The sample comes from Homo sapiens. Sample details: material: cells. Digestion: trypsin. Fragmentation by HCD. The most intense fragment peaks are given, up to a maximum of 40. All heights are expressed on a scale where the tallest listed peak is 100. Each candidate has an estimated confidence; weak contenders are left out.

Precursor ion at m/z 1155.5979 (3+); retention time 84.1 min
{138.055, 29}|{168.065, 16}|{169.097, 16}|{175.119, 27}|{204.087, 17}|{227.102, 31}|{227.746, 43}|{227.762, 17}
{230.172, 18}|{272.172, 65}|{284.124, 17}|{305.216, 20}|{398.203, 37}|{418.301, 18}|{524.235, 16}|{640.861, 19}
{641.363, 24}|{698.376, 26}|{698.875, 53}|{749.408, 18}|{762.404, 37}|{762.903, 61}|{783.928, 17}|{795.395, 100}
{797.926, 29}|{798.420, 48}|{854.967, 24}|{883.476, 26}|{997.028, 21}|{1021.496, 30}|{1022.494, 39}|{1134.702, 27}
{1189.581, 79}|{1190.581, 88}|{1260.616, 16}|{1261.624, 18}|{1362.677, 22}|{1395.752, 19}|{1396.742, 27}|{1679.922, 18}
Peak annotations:
mz,ion
175.119,y1
272.172,y2
795.395,y7
398.203,y7++
1021.496,y9
1189.581,y11
1260.616,y12
640.861,b8++
1395.752,b9
698.376,b9++
762.404,b10++
797.926,b11++
284.124,int GPE
524.235,int PPAEE
305.216,cleaved tag
641.363,b8++ iso1
762.903,b10++ iso1
1190.581,y11 iso1
1261.624,y12 iso1
Proposed peptides: {"[+304.2071]-RETLFTLDDQALGPELTAPAPEPPAEEPR": "90%"}
Modified residues: a TMTpro tag on the N-terminus
Molecular formula: C147[13C]7H243N37[15N]2O51
Theoretical neutral mass: 3463.7796 Da
Error: -2.2 ppm
Explained intensity: 57%
From protein: Conserved oligomeric Golgi complex subunit 8 (COG8, Q96MW5)
Residues: 559-587
Protein's organism: Homo sapiens
Neutral mass: 3463.772 Da